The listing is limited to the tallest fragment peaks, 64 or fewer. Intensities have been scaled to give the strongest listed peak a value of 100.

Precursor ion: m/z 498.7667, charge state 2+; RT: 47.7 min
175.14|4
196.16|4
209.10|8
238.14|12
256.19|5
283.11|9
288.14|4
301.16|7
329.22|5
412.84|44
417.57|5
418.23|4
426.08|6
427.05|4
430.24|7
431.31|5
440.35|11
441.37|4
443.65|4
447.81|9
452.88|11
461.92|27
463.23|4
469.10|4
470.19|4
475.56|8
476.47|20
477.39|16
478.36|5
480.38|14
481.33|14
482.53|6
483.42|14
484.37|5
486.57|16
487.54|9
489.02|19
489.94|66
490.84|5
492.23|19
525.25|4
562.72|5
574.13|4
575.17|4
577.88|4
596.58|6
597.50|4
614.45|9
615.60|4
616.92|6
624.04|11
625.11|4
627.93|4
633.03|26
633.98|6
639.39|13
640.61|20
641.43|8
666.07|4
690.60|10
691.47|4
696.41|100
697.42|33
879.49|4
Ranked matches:
* [+57.0215]-DKGFGFIR | 0.65
* D[+57.0215]KGFGFIR | 0.05
* something else | 0.30
Measured neutral mass: 995.519 Da
Identified fragments, assuming the first:
m/z 175.14: y1+
m/z 283.11: b2-H2O+
m/z 288.14: y2+
m/z 301.16: b2+
m/z 412.84: y7++
m/z 418.23: y3-NH3+
m/z 489.94: p-H2O++
m/z 492.23: y4+
m/z 639.39: y5+
m/z 696.41: y6+
m/z 697.42: y6+ isotope

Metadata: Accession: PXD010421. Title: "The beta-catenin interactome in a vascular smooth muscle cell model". The material is from Rattus norvegicus. Sample details: strain: A10 (ATCC CRL-1476); material: aortic vascular smooth muscle cells; medium: high glucose DMEM with 10% fetal bovine serum; treatment: anti-beta-catenin antibody pull-down; extract: immunoprecipitate eluate. The protease used was trypsin. Data were collected with CID fragmentation on LTQ Orbitrap Elite. Fragment tolerance: 0.5 m/z.